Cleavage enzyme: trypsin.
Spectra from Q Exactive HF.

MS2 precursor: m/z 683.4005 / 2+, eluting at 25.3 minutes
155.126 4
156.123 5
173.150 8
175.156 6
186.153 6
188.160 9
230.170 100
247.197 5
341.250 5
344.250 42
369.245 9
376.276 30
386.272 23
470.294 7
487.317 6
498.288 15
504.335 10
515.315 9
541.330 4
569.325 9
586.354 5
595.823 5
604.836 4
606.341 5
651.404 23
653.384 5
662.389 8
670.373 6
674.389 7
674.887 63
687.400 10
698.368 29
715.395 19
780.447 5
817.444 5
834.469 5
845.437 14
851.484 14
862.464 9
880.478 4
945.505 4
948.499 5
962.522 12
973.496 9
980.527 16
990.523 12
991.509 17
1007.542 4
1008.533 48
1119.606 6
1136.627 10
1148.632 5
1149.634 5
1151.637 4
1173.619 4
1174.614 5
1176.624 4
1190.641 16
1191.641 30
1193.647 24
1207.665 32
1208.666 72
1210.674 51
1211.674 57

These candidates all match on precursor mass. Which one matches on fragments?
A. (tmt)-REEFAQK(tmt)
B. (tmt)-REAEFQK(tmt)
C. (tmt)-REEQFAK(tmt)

B: (tmt)-REAEFQK(tmt).

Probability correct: 99%
Assigned peaks:
- whole tag, 230.170
- prec-NH3 2+, 674.887
- y1, 376.276
- b4-NH3, 698.368
- b1, 386.272
- y3, 651.404
- b4, 715.395
- y6, 980.527
- b2-NH3, 498.288
- b5-NH3, 845.437
- y5, 851.484
- y6-H2O, 962.522
- b6, 990.523
- a4, 687.400
- y2, 504.335
- b3-NH3, 569.325
- b5, 862.464
- b2, 515.315
- b6-NH3, 973.496
- prec-H2O 2+, 674.389
- a2, 487.317
- y4, 780.447
- a5, 834.469
- b3, 586.354